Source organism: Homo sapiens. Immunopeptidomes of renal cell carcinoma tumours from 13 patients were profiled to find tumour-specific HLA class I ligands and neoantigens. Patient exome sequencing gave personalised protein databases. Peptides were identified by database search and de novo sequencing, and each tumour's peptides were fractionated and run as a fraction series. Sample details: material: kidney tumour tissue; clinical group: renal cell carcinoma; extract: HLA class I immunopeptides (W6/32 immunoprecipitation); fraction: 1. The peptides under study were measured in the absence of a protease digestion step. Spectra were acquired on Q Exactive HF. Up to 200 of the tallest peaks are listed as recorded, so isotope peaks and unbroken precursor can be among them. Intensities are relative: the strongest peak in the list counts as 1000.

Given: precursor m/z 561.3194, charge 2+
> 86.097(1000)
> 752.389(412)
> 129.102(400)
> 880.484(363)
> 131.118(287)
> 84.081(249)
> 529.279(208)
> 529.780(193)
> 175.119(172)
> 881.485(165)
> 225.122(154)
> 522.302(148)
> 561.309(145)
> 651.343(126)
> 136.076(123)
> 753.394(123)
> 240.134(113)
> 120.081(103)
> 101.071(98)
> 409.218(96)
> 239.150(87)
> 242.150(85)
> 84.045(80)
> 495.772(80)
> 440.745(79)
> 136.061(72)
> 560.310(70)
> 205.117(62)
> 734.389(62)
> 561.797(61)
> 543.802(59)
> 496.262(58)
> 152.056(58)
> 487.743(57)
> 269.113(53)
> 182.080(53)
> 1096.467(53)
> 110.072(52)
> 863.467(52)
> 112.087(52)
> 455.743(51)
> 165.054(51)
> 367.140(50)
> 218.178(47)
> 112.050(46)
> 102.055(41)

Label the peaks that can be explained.
y_1+ +R: 175.119
y_3+ +SF: 409.218
y_4+ +I: 522.302
y_5+ +E: 651.343
y_6+ +T: 752.389
y_7+ +K: 880.484
y_7++: 440.745
b_2+ +IQ: 242.150
y_7-NH3+: 863.467
y_8-H2O++: 495.772
y_8-NH3++: 496.262
b_2-NH3+: 225.122
immonium E-H2O: 84.045
immonium K-NH3: 84.081
immonium L/I: 86.097
immonium Q: 101.071
immonium E: 102.055
immonium R-NH3: 112.087
immonium F: 120.081
y_6+ M+1: 753.394
y_7+ M+1: 881.485

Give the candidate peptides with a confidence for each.
IQKTEISFR
Certainty: firm